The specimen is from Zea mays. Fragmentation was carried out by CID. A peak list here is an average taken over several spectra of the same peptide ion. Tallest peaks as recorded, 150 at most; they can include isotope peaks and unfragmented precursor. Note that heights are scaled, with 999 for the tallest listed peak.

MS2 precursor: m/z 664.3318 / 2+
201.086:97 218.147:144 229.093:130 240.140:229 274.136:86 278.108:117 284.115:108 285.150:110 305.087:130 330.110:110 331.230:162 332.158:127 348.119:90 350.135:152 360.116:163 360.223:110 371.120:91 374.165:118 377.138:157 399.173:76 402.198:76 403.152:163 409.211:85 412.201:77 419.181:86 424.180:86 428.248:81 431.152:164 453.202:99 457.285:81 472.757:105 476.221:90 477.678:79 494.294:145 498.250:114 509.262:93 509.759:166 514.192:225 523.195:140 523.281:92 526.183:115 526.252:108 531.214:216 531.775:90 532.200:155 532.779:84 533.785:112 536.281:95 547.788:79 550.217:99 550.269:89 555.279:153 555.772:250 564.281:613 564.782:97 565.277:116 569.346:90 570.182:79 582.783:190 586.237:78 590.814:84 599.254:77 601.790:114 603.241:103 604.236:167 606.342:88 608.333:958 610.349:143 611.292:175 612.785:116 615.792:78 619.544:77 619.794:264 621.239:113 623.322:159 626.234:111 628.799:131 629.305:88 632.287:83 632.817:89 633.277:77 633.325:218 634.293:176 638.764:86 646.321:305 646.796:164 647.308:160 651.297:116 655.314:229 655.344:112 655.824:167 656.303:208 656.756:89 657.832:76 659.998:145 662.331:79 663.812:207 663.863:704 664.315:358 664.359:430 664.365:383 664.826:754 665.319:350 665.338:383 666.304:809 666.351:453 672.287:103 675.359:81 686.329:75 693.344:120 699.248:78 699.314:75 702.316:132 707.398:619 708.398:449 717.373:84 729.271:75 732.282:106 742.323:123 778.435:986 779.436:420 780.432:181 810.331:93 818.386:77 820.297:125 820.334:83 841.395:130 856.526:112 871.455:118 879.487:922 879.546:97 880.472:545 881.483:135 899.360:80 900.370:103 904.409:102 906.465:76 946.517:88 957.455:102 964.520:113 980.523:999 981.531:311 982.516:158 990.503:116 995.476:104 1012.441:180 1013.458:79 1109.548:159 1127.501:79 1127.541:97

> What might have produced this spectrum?
AEM[Oxidation]TTAVNYLAK
How sure: confident, 99%

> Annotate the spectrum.
y9	980.52
y7	778.44
y5	608.33
y8	879.49
y6	707.40
y10^2	564.28
y6 isotope	708.40
y7 isotope	779.44
precursor^2	664.32
y9 isotope	981.53
y11-H2O^2	619.79
y10-NH3^2	555.77
precursor-H2O^2	655.31
y7 2nd isotope	780.43
precursor-NH3^2	655.82
b4-H2O	431.15
y3	331.23
y10-H2O	1109.55
b5-H2O	532.20
y10-H2O^2	555.28
internal-M[Oxidation]TT	350.14
y4	494.29
y2	218.15
b7-H2O	702.32
y11^2	628.80
internal-NY	278.11
y10^2 2nd isotope	565.28
b6	621.24
internal-AVN	285.15
b3-H2O	330.11
b6-H2O	603.24
b5	550.22
y10	1127.54
b2	201.09
y10^2 isotope	564.78
b3	348.12
y11^2 isotope	629.31
internal-TTA	274.14